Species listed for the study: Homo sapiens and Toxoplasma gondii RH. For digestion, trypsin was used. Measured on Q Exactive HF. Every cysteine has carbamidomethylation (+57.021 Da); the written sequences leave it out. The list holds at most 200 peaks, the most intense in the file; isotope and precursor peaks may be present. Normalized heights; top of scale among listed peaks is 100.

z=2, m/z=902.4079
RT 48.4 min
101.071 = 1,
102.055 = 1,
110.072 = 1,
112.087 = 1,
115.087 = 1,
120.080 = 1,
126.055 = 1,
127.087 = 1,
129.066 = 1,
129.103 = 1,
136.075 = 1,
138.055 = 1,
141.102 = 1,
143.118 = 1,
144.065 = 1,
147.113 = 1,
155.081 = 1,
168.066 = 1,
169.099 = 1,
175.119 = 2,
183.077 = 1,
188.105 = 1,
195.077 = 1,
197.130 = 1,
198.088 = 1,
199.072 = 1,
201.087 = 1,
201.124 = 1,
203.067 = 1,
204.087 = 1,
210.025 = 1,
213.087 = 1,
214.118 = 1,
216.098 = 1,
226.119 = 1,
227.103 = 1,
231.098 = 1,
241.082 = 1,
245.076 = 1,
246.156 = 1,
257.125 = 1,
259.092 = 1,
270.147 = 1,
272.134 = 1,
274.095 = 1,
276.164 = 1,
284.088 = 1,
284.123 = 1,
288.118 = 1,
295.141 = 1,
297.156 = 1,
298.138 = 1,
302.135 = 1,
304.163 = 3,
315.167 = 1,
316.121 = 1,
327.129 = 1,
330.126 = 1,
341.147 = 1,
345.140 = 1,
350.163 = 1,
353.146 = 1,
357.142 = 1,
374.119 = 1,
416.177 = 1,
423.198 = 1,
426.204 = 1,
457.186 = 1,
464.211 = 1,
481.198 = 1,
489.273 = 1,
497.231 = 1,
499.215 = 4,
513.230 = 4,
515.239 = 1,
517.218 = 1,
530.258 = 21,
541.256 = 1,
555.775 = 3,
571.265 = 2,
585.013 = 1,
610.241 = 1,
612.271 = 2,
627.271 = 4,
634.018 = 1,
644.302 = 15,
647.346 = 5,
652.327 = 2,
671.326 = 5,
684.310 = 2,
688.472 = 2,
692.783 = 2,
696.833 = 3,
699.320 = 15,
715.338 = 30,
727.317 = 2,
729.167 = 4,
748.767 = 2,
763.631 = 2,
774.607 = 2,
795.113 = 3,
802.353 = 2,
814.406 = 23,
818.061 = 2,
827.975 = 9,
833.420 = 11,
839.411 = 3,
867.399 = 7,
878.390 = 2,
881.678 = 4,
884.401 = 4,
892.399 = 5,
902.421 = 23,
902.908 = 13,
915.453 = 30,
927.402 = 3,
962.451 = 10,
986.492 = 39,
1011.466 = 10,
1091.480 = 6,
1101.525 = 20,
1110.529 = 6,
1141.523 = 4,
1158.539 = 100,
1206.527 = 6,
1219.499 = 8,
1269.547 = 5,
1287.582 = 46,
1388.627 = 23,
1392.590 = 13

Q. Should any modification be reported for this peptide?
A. No, none to report.

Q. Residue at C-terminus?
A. Arginine, i.e. R.

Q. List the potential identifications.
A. SDVNTEGDATVANPEER (99%)

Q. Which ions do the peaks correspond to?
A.
ion	m/z
y1	175.119
y2	304.163
y4	530.258
y5	644.302
y6	715.338
y7	814.406
y8	915.453
y9	986.492
y10	1101.525
y11	1158.539
y12	1287.582
y13	1388.627
b2	203.067
b3	302.135
b4	416.177
y4-NH3	513.230
y5-NH3	627.271
y11-NH3	1141.523
y11-NH3^2+	571.265
b3-H2O	284.123
b5-H2O	499.215
int. NT-CO	188.105
int. NT-H2O	198.088
int. TV	201.124
int. TE-H2O	213.087
int. VN	214.118
int. NT	216.098
int. PE	227.103
int. TE	231.098
int. EE-H2O	241.082
int. EE	259.092
int. TEG	288.118
int. VNT-H2O	297.156
int. VNT	315.167
int. NTE-H2O	327.129
int. NPE	341.147
int. NTE	345.140
immonium E	102.055
immonium R-NH3	112.087

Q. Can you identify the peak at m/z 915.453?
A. The peak at m/z 915.453 comes from y8, that is, the last 8 residues (TVANPEER), charge 1+.

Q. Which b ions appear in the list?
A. b2, b3 and b4.

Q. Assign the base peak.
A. m/z 1158.539 is identified as y11, representing the last 11 residues (GDATVANPEER), charge 1+.